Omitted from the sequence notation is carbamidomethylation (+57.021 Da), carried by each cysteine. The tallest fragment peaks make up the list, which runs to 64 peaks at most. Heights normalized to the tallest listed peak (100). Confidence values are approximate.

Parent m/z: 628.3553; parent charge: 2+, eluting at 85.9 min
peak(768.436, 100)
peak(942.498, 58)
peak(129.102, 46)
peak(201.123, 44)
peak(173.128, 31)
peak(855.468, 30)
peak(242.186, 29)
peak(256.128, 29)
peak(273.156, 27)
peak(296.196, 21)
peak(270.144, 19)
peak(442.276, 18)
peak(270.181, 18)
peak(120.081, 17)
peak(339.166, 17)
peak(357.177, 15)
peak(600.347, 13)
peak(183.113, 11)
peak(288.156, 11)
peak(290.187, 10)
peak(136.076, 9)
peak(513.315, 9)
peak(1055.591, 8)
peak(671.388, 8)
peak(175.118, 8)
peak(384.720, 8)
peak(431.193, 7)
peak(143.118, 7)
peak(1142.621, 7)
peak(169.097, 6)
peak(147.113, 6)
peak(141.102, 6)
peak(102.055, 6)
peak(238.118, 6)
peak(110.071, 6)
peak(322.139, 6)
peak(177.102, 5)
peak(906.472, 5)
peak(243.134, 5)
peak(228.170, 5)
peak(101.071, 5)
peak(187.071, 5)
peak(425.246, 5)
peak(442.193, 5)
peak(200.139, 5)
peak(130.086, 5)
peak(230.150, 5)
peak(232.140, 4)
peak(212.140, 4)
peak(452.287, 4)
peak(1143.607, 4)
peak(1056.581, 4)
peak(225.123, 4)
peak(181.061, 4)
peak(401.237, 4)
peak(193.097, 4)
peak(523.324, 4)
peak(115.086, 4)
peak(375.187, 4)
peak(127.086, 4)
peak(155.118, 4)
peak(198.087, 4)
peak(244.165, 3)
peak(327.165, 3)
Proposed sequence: ISISSPASAPIGR (prob. 0.99)
Formula: C54H94N16O18; Calculated mass: 1254.6932 Da; Bond coverage: 11 of 12; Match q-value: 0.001; Species: Homo sapiens; Stretches of unproven order: P10-I11
Peak labels:
y(1)+	175.118
y(2)+	232.140
y(4)+	442.276
y(5)+	513.315
y(6)+	600.347
y(7)+	671.388
y(8)+	768.436
y(8)++	384.720
y(9)+	855.468
y(10)+	942.498
y(11)+	1055.591
y(12)+	1142.621
b(2)+	201.123
b(4)+	401.237
y(4)-NH3+	425.246
b(2)-H2O+	183.113
b(3)-H2O+	296.196
a(2)+	173.128
int. PA-CO	141.102
int. PA	169.097
int. SPA-H2O	238.118
int. SPA	256.128
int. SIS-H2O	270.144
int. SIS	288.156
int. PASA	327.165
int. SISS	375.187

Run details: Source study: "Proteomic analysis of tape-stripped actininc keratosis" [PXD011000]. Sample: Homo sapiens. Sample details: material: skin stratum corneum (tape strip); clinical group: normal skin. enzyme=trypsin. The instrument was Q Exactive, and the fragmentation method was HCD.